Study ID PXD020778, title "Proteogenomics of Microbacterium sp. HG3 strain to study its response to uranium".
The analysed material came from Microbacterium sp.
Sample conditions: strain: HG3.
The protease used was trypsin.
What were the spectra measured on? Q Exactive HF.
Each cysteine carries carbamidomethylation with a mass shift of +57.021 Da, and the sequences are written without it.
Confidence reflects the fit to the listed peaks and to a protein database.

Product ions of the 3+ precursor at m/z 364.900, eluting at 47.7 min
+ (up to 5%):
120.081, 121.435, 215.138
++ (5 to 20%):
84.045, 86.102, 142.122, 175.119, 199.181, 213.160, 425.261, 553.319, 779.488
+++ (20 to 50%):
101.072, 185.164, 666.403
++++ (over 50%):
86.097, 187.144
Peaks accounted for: 175.119 y1+ +R | 425.261 y3+ +HL | 553.319 y4+ +Q | 666.403 y5+ +L | 779.488 y6+ +L | 215.138 b2+ +TI | 187.144 a2+ | 185.164 internal IV-CO | 213.160 internal IV | 84.045 immonium Q-NH3 | 86.097 immonium L/I | 101.072 immonium Q
Peptide candidates:
1) TIVLLQHLR	confident, 99%
Modified residues: none; Calculated mass: 1091.6815 Da; Bond coverage: 6 of 8; Residues the ladder does not order: T1-I2, H7-L8